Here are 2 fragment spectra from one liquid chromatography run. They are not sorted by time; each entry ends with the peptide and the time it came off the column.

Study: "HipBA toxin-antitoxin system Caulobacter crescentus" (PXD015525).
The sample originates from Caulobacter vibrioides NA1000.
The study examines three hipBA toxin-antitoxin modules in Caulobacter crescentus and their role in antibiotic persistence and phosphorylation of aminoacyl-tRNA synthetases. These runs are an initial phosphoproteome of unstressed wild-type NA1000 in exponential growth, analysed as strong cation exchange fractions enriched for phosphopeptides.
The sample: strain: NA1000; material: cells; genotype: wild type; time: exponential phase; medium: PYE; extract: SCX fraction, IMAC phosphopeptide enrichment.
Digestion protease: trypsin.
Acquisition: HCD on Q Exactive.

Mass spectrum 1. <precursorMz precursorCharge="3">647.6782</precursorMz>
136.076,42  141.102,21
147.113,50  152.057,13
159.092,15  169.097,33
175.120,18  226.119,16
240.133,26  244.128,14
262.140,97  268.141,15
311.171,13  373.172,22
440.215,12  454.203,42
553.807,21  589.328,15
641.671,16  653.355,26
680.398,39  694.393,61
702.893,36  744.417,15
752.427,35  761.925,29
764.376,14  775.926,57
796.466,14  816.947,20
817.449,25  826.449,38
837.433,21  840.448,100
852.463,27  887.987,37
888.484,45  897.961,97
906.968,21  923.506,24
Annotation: imm Y at 136.076, internal AP-CO at 141.102, y1 at 147.113, internal AP at 169.097, y2-H2O at 244.128, y2 at 262.140, b2 at 268.141, y3-H2O at 373.172, b4 at 454.203, b10++ at 553.807, b11++ at 589.328, precursor-H2O+++ at 641.671, b13++ at 694.393, y13++ at 744.417, y6 at 764.376, b14++ at 775.926, b15++ at 840.448, b16++ at 897.961
Leading candidate: (pyro)-QRADLQAALRAPIYEDK (0.99)
Eluted at 23.9 min

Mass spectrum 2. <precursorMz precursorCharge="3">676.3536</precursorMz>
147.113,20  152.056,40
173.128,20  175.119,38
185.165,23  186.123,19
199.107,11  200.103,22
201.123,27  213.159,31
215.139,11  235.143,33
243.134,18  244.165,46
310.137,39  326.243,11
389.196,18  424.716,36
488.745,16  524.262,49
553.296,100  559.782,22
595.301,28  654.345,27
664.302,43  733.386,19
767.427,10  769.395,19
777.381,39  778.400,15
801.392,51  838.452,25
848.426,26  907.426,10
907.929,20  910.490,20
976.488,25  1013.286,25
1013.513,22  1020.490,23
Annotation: y1 at 147.113, internal TP at 199.107, internal AQ at 200.103, internal LT at 215.139, internal EL at 243.134, y2 at 244.165, internal PPD at 310.137, b7++ at 389.196, b8++ at 424.716, b9++ at 488.745, b10++ at 524.262, y5 at 553.296, b11++ at 559.782, b12++ at 595.301, y6 at 654.345, b6 at 664.302, y7 at 767.427, b7 at 777.381, b8 at 848.426, b9 at 976.488
Leading candidate: RASYGELAQAAAALTPPDPK (0.90)
Eluted at 25.4 min